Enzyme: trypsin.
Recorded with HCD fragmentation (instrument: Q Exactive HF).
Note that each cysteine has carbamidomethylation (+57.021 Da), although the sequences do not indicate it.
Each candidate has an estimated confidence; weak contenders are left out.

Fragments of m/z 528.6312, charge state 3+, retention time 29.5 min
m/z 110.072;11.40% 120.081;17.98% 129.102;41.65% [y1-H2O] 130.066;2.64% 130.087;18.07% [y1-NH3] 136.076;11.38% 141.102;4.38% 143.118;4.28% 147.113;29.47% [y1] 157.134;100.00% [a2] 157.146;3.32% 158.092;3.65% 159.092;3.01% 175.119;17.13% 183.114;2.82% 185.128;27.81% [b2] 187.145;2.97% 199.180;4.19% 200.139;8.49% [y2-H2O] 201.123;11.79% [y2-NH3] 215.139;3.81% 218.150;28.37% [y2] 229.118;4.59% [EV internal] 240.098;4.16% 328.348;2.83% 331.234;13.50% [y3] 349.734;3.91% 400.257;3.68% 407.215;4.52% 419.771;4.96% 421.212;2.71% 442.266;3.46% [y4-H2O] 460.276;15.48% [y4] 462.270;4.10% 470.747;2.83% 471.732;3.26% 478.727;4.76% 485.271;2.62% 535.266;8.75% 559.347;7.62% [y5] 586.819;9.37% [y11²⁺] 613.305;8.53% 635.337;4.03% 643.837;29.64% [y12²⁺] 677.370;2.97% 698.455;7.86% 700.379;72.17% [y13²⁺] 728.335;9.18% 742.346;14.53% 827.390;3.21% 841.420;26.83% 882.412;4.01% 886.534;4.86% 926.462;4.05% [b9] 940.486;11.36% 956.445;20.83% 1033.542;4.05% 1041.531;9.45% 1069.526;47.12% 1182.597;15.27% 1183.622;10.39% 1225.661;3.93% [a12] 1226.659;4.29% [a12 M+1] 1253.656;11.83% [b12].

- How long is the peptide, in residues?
  Residue count: 15.

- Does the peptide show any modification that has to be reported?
  The answer is no.

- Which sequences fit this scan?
  1. AIINGRGDEVVELAK | 0.99

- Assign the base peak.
  The peak at m/z 157.134 is the ion a2, which here means the first 2 residues (AI), charge 1+, minus CO.

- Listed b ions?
  b2, b9 and b12.